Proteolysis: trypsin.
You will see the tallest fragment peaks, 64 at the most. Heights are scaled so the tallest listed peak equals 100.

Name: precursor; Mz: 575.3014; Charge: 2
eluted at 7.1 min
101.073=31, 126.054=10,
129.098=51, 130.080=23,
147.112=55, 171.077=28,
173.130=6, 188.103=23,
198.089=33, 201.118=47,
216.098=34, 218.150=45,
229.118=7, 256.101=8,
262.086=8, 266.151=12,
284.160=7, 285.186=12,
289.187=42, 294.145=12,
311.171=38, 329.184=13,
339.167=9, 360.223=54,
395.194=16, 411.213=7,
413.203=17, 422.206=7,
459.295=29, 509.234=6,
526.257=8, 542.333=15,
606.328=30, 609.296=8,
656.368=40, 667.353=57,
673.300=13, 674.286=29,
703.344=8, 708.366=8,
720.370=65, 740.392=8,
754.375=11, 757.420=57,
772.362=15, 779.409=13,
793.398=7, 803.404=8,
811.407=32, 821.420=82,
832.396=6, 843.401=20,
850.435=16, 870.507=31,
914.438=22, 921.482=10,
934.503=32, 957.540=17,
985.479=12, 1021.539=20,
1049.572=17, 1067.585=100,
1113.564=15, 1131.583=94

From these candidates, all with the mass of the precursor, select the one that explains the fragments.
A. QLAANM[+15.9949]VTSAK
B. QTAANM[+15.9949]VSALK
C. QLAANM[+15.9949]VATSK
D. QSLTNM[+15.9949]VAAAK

D, peptide QSLTNM[+15.9949]VAAAK.

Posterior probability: 99%
Fragment ions:
147.112: y1
218.150: y2
289.187: y3
360.223: y4
459.295: y5
606.328: y6
720.370: y7
821.420: y8
411.213: y8^2
934.503: y9
1021.539: y10
216.098: b2
329.184: b3
542.333: y6-CH4SO
703.344: y7-NH3
757.420: y8-CH4SO
803.404: y8-H2O
870.507: y9-CH4SO
957.540: y10-CH4SO
198.089: b2-H2O
311.171: b3-H2O
413.203: b4-NH3
526.257: b5-H2O
673.300: b6-H2O
674.286: b6-NH3
772.362: b7-H2O
843.401: b8-H2O
914.438: b9-H2O
985.479: b10-H2O
101.073: a1
188.103: a2
262.086: NM[+15.9949] internal